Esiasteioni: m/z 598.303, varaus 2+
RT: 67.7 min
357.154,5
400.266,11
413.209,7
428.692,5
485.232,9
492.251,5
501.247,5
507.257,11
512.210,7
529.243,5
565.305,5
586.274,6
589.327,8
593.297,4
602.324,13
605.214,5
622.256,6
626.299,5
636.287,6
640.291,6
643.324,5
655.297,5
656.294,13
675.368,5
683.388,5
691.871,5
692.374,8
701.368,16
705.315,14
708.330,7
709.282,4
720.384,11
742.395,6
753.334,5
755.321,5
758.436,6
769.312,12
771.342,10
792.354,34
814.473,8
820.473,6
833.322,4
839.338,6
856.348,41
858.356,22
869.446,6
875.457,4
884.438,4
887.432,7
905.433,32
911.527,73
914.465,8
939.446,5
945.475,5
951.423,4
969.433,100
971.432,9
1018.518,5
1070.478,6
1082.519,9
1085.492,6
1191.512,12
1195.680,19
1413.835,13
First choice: LLLSDM[Oxidation]WSSK
Estimated probability: 99%
Chemical formula: C53H86N12O17S | Monoisotopic mass: 1194.5955 Da | Bonds covered: 5 of 9 | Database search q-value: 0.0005 | Protein match: Plakophilin-1 (PKP1, Q13835) | Protein positions: 706-715 | Protein's organism: Homo sapiens | Precursor neutral mass: 1194.591 Da | Order not fixed by the main ion series: D5-M6, W7-K10
Fragment matches: 507.257 [y4], 636.287 [y5-H2O], 705.315 [y6-CH4SO], 769.312 [y6], 792.354 [y7-CH4SO], 856.348 [y7], 905.433 [y8-CH4SO], 951.423 [y8-H2O], 969.433 [y8], 1018.518 [y9-CH4SO], 1082.519 [y9]

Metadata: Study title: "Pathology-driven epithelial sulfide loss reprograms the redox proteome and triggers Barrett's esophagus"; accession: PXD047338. This one is from Homo sapiens. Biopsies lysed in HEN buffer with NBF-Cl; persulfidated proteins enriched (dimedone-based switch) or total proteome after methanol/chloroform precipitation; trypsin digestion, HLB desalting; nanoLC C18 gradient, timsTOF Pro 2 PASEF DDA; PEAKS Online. Sample details: material: esophageal biopsy. Digestion protease: trypsin. Spectra were acquired on timsTOF Pro 2.